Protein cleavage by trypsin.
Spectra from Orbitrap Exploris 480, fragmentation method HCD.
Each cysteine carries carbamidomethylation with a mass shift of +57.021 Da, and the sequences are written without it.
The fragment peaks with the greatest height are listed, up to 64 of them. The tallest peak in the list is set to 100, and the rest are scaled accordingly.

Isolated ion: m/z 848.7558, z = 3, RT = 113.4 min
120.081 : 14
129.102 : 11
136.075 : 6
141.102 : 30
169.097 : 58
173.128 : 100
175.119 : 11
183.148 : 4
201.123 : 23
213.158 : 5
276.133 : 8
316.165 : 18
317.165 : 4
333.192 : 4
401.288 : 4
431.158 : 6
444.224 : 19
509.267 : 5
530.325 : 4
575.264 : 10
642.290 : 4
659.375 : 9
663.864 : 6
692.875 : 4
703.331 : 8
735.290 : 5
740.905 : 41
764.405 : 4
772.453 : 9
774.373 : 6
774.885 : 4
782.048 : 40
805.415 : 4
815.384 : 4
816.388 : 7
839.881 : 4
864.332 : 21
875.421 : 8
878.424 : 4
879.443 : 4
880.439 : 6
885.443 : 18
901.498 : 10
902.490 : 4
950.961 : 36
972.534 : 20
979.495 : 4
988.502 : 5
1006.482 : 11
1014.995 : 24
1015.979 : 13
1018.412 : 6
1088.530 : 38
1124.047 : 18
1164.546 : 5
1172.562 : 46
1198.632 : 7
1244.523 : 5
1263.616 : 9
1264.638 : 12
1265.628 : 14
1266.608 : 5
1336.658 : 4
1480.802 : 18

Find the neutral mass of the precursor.
2543.246 Da, obtained as 3 × (m/z − 1.00728).

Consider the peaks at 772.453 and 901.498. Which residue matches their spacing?
Taking the difference yields 129.045, in agreement with glutamate (E), residue mass 129.043.

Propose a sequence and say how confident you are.
SIPAFQMCEPGPEKAEIEEILR [0.99]

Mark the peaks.
  173.13 a2
  169.10 int(PA)
  1172.56 y20²⁺
  740.91 y13²⁺
  782.05 y20³⁺
  1088.53 y18²⁺
  950.96 y16²⁺
  141.10 int(PA-CO)
  1015.00 y17²⁺
  201.12 b2
  972.53 y8
  444.22 int(PAFQ)
  1124.05 y19²⁺
  316.17 int(PAF)
  1480.80 y13
  885.44 y15²⁺
  120.08 imm F
  175.12 y1
  1006.48 y17-NH3²⁺
  901.50 y7
  575.26 int(PAFQM)
  772.45 y6
  659.38 y5
  276.13 int(FQ)
  663.86 y11²⁺
  735.29 int(PAFQMC)
  805.42 y14²⁺
  530.33 y4
  401.29 y3